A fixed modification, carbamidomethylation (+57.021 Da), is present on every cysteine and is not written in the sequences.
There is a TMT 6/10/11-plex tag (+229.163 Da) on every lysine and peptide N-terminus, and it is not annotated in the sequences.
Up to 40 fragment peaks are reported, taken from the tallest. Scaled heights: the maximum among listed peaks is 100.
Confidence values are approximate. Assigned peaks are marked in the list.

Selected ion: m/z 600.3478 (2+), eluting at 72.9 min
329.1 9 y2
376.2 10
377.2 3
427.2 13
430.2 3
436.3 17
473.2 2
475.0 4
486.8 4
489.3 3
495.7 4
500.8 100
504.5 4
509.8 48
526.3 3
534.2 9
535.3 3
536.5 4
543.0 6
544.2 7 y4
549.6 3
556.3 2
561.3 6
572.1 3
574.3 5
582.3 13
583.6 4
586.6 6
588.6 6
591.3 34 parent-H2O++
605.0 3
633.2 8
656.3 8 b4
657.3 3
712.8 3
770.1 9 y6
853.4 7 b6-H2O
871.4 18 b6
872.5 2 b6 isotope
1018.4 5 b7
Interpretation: SLIINTFY - almost certain, 99%
Mods: only the fixed ones; Formula: C55[13C]4H91N10[15N]O15; Error: +0.8 ppm; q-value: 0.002; Termini: one end was not made by the enzyme

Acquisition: The sample material stems from Homo sapiens. Experimental condition: material: cells (streptavidin-enriched proximity-labeled proteins); genotype: doxycycline-inducible AT1R-APEX overexpression; extract: biotin-streptavidin enrichment; method: TMT multiplexed labeling, Orbitrap. Proteolytic enzyme: trypsin. How were the ions fragmented? By CID. Fragment m/z values are accurate only to about 0.5.